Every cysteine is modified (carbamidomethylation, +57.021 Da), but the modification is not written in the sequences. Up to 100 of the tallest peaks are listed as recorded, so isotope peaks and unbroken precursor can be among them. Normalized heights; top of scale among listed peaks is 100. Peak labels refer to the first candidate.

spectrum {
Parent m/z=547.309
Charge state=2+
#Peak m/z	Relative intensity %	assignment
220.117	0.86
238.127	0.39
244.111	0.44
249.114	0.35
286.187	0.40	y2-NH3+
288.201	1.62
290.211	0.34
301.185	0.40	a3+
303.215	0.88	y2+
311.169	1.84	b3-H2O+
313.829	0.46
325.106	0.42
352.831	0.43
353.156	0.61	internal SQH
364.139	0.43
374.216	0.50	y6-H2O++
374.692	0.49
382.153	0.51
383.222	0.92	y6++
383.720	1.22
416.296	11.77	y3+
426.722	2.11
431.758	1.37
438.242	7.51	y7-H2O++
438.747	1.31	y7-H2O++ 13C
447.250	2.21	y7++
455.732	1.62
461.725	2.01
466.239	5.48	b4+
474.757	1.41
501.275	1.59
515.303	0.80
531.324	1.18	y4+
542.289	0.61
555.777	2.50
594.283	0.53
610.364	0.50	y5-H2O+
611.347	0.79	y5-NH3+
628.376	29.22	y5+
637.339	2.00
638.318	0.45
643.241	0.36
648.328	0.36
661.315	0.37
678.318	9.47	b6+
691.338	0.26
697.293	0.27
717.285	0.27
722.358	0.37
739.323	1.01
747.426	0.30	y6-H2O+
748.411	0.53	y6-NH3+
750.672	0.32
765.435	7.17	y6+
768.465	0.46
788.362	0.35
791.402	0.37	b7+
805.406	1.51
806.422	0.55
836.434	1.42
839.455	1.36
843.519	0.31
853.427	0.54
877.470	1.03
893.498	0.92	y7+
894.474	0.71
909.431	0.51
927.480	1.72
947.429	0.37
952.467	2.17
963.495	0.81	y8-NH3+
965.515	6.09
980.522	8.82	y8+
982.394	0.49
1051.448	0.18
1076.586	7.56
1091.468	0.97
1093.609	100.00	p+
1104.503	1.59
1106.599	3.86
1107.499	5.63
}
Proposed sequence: LSQHPDIRK (99%)
Mods: none | Molecular formula: C47H80N16O14 | Calculated mass: 1092.6040 Da | Intensity explained: 74% | Cleavages seen: 7 of 8 | Protein: Mitochondrial 10-formyltetrahydrofolate dehydrogenase (Aldh1l2, Q8K009) | Location: 658-666 | Species: Mus musculus

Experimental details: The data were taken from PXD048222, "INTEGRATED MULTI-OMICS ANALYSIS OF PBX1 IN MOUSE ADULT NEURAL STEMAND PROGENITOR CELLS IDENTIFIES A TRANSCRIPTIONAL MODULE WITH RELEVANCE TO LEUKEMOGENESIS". Organism(s): Mus musculus. Protein digestion was performed with trypsin. MS instrument: timsTOF Pro 2. Note that fragments of known charge are reported as if singly charged.